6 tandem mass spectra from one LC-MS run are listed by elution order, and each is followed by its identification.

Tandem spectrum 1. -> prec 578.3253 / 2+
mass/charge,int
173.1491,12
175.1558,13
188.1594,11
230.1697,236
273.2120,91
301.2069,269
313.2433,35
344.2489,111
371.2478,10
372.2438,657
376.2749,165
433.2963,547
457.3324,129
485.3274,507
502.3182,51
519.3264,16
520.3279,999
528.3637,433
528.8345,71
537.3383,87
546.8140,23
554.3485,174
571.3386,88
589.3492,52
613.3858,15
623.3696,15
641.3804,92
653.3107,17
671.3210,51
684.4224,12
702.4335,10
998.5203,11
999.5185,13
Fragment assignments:
ion	m/z
y1+	376.2749
y2+	433.2963
y3+	520.3279
y4+	671.3210
b1+	301.2069
b2+	372.2438
b3+	485.3274
y3-H2O+	502.3182
y4-H2O+	653.3107
a1+	273.2120
a2+	344.2489
a3+	457.3324
tag ion	230.1697
Proposed peptide: [TMT6plex]-AAIC[Trioxidation]SGK[TMT6plex] (0.90)
Formula: C42[13C]8H88N10[15N]2O16S | Bonds covered: 6 of 6

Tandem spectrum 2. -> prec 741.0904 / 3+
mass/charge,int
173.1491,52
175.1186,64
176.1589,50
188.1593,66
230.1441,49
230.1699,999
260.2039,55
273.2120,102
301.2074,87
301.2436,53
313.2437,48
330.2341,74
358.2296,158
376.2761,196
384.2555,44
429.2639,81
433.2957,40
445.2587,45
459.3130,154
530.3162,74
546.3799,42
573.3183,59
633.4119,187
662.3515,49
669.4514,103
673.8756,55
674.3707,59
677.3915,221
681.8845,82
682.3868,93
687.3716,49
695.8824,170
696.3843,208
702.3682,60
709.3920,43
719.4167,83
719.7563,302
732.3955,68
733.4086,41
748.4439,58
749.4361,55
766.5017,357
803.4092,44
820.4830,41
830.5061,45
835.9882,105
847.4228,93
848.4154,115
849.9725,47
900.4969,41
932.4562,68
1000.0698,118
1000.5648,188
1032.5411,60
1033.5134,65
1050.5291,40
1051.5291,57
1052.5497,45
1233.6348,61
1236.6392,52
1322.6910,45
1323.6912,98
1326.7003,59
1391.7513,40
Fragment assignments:
ion	m/z
y1+	376.2761
y5+	830.5061
b1+	358.2296
b2+	445.2587
b3+	573.3183
b4+	702.3682
b5+	803.4092
b6+	932.4562
b7+	1033.5134
b8++	695.8824
y2-CH4SO+	459.3130
y4-CH4SO+	669.4514
y5-CH4SO+	766.5017
b8-NH3++	687.3716
a1+	330.2341
a4+	674.3707
tag ion	230.1699
b8++ 13C	696.3843
Proposed peptide: [TMT6plex]-QSQETETK[TMT6plex]PPIM[Oxidation]K[TMT6plex] as its M+1 isotope (0.95)
Formula: C88[13C]12H169N20[15N]3O30S | Bonds covered: 9 of 12

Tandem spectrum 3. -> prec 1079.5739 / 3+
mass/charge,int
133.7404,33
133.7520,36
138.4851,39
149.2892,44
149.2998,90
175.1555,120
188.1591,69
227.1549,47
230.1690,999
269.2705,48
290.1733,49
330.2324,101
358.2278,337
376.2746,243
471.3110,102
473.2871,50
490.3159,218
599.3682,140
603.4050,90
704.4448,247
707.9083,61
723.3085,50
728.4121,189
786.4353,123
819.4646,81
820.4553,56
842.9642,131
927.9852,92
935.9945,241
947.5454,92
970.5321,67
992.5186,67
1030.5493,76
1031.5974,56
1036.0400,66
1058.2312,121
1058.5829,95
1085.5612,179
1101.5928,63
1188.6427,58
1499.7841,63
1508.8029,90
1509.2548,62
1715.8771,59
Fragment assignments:
ion	m/z
y1+	376.2746
y2+	490.3159
y3+	603.4050
y4+	704.4448
y5+	819.4646
b1+	358.2278
b2+	471.3110
b3+	599.3682
b4+	728.4121
b6+	970.5321
b7+	1085.5612
b10++	842.9642
b12++	935.9945
b14++	1036.0400
y2-NH3+	473.2871
y9-CH4SO+	1188.6427
a1+	330.2324
tag ion	230.1690
Proposed peptide: [TMT6plex]-QLQELEDK[TMT6plex]QNADISAM[Oxidation]QDTINK[TMT6plex] as its M+1 isotope (0.98)
Formula: C128[13C]12H234N33[15N]3O48S | Bonds covered: 14 of 21

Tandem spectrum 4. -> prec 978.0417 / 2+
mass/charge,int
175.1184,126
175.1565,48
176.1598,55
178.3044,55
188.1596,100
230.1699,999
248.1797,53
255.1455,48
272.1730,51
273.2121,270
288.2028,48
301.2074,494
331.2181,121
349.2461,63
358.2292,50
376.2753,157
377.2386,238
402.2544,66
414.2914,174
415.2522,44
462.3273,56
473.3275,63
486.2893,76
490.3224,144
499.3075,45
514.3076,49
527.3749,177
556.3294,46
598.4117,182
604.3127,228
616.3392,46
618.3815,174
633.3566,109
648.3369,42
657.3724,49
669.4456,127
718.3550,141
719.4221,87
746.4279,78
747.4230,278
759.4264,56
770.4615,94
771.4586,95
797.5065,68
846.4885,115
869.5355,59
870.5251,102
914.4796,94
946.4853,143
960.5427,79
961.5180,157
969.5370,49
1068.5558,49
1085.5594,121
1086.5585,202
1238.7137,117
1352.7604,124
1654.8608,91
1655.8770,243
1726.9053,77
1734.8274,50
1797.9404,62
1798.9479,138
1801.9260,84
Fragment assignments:
ion	m/z
y1+	175.1184
y2+	272.1730
y6+	616.3392
y11+	1085.5594
b1+	301.2074
b4+	556.3294
b5+	657.3724
b6+	770.4615
b7+	869.5355
y2-NH3+	255.1455
a1+	273.2121
tag ion	230.1699
b6+ 13C	771.4586
y11+ 13C	1086.5585
Proposed peptide: [TMT6plex]-APASTLVPGVSEVSASPR as its M+1 isotope (0.90)
Formula: C82[13C]4H145N22[15N]O28 | Bonds covered: 8 of 17

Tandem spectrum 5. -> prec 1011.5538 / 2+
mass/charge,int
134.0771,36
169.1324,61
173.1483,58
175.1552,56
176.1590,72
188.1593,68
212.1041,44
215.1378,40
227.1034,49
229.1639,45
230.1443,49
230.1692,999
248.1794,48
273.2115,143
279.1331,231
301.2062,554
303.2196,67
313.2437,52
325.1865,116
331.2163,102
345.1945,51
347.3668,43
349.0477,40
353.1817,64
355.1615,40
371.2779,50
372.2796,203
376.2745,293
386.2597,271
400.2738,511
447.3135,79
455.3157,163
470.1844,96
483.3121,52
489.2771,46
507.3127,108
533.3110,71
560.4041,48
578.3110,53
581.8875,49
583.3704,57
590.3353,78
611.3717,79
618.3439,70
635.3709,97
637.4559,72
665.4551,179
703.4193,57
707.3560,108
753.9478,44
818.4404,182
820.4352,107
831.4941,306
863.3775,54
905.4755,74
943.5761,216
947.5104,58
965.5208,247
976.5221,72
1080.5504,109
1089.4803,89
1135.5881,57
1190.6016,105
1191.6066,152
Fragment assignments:
ion	m/z
y1+	376.2745
y2+	507.3127
y3+	635.3709
y5+	831.4941
b1+	331.2163
b3+	533.3110
b4+	590.3353
b5+	703.4193
b6+	818.4404
b7+	905.4755
b8+	976.5221
b10+	1190.6016
y3-NH3+	618.3439
a1+	303.2196
int. PVQ	325.1865
tag ion	230.1692
b10+ 13C	1191.6066
Proposed peptide: [TMT6plex]-TTTGLDSAVDPVQMK[TMT6plex] as its M+1 isotope (0.99)
Formula: C81[13C]8H151N19[15N]2O29S | Bonds covered: 11 of 14

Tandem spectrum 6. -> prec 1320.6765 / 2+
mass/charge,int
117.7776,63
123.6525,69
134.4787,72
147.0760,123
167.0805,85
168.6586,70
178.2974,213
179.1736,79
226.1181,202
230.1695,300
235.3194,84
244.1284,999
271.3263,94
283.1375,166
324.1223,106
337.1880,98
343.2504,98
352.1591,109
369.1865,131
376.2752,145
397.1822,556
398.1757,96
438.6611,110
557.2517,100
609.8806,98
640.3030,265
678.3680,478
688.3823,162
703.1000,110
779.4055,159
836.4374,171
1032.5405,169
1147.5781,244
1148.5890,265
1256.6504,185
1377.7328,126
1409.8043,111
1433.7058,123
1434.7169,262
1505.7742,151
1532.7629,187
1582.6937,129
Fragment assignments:
ion	m/z
y1+	147.0760
y2+	244.1284
y6+	640.3030
b1+	343.2504
b4+	678.3680
b5+	779.4055
b6+	836.4374
b8+	1032.5405
b9+	1147.5781
b12+	1433.7058
b13+	1532.7629
y2-H2O+	226.1181
y4-H2O+	397.1822
int. PQG	283.1375
tag ion	230.1695
b9+ 13C	1148.5890
b12+ 13C	1434.7169
Proposed peptide: [TMT6plex]-LGYDTGPVDTQGVLGPSLPQGNPQ as its M+1 isotope (0.90)
Formula: C113[13C]4H184N29[15N]O39 | Bonds covered: 11 of 23 | Source protein: B9 domain-containing protein 1 (B9d1, Q9R1S0) | Species: Mus musculus

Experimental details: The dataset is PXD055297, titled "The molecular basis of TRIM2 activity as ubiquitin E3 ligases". Species in the dataset: Homo sapiens and Mus musculus. The sample: method: TMT isobaric labelling, high pH reversed-phase fractionation, nanoLC-MS/MS DDA; fraction: fraction 11. Proteins were digested with trypsin. The method of fragmentation was HCD.